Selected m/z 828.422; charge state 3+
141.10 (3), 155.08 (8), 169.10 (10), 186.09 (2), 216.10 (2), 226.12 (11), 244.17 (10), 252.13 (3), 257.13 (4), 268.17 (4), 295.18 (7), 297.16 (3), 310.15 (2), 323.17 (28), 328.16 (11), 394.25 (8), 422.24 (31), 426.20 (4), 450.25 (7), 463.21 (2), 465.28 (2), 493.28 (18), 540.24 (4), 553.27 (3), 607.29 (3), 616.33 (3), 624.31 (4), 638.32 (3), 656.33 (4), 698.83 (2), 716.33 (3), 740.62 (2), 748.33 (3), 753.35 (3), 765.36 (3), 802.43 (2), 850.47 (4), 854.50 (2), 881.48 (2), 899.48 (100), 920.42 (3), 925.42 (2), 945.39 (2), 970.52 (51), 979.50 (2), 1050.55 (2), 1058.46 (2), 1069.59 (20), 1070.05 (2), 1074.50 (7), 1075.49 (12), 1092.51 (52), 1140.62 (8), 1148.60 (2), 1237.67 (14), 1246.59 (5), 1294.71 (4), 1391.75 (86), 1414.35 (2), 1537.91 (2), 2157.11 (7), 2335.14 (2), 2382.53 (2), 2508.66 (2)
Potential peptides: {"QGAAPQAENGPAPGPAVAPSVATEAPK": "confident"}
Modifications: none | Formula: C107H171N31O37 | Backbone bonds with an ion: 16 of 26 | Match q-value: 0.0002 | Protein match: Spliceosome associated factor 3, U4/U6 recycling protein (Sart3, Q9JLI8) | Protein positions: 923-949 | Neutral mass: 2482.244 Da
Fragment assignments: 141.10 int. AP-CO, 155.08 int. GP, 169.10 int. AP, 186.09 b2, 226.12 int. PQ, 244.17 y2, 252.13 int. PGP, 257.13 b3, 268.17 int. PAV, 297.16 int. APQ, 310.15 b4-H2O, 323.17 int. GPAP, 328.16 b4, 422.24 int. PGPAV, 426.20 int. PQAE, 450.25 y9++, 493.28 int. PGPAVA, 540.24 int. PQAEN, 553.27 b6, 607.29 b7-NH3, 616.33 y6, 624.31 b7, 753.35 b8, 802.43 y8, 881.48 y9-H2O, 899.48 y9, 970.52 y10, 1069.59 y11, 1070.05 y23-NH3++, 1074.50 b12-H2O, 1075.49 b12-NH3, 1092.51 b12, 1140.62 y12, 1237.67 y13, 1246.59 b14, 1294.71 y14, 1391.75 y15

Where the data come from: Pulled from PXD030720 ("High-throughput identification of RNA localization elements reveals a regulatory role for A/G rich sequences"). The sample comes from Mus musculus. Sample details: material: RNA pull-down eluate from differentiated neuronal cell lysate; extract: desthiobiotinylated RNA affinity purification. The enzyme used for digestion was trypsin. Tandem mass spectra were obtained on Q Exactive HF. The peak lists were processed by MaxQuant, which moves fragments of known charge to their 1+ m/z.